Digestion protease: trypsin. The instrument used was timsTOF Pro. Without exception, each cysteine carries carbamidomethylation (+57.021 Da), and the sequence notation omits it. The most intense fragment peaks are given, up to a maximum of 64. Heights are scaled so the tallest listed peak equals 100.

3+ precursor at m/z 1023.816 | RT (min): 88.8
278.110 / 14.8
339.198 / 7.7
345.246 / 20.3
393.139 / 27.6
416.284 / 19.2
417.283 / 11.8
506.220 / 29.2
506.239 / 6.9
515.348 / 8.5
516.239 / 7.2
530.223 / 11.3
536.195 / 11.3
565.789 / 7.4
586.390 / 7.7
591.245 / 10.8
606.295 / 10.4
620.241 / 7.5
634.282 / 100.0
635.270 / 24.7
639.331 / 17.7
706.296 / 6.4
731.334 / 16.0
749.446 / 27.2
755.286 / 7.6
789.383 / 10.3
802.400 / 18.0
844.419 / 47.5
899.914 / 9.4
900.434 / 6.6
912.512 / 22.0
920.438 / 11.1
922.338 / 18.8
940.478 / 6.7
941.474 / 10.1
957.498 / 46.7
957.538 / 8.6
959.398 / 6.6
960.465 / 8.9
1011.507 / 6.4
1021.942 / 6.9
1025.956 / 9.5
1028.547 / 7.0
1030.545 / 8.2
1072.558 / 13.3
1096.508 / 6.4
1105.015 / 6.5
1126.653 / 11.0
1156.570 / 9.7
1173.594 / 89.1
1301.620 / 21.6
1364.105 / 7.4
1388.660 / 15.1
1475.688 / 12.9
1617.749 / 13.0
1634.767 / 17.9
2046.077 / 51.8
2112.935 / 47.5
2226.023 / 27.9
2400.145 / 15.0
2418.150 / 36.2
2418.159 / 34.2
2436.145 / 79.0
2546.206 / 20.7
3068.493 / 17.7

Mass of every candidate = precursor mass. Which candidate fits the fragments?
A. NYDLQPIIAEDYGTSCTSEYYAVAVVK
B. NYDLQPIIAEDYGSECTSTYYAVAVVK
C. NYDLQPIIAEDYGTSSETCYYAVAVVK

Answer C: NYDLQPIIAEDYGTSSETCYYAVAVVK.

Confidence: 99%
Fragment matches: 634.282: b5, 1173.594: y10, 2436.145: y22, 844.419: b7, 2112.935: y19, 957.498: b8, 2418.150: y22-18, 506.220: b4, 2226.023: y20, 393.139: b3, 749.446: y7, 912.512: y8, 2546.206: y23-18, 345.246: y3, 416.284: y4, 1634.767: y15, 639.331: int. PIIAED, 731.334: b6, 278.110: b2, 1072.558: y9, 1617.749: y15-17, 1475.688: b13-17, 789.383: y14^2+, 1156.570: y10-17, 515.348: y5, 339.198: int. LQP, 586.390: y6, 1028.547: b9, 940.478: b8-17, 1105.015: y20-17^2+, 1011.507: b9-17